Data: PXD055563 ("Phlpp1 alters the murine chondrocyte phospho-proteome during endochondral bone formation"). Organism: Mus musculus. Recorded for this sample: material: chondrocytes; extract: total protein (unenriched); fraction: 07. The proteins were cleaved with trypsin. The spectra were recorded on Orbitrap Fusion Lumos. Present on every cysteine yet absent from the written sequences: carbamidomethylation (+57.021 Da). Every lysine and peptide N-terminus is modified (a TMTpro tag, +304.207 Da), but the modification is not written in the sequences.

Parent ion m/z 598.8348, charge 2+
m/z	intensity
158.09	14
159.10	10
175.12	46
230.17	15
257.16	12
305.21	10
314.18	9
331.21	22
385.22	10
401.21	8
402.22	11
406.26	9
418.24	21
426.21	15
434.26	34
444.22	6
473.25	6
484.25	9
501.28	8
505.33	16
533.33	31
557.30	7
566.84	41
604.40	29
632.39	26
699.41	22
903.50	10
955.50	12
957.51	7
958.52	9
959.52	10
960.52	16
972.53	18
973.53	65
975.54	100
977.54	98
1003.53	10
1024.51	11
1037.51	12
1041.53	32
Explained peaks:
mz,ion
158.09,y1-NH3
175.12,y1
257.16,y2-NH3
305.21,tag ion
314.18,y3-NH3
331.21,y3
401.21,y4-NH3
406.26,a1
418.24,y4
434.26,b1
501.28,y5-CH4SO
505.33,a2
533.33,b2
566.84,parent-CH4SO²⁺
604.40,a3
632.39,b3
699.41,y7-CH4SO
Sequence: EVVM(ox)SGVR
Confidence in the match: 0.99
Alternative assignments: none
Modified residues: oxidation on M4
Chemical formula: C44[13C]7H90N12[15N]2O16S
Share of listed intensity explained: 42%
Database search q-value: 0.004
Observed mass: 1195.655 Da
Order taken from the database: G6-V7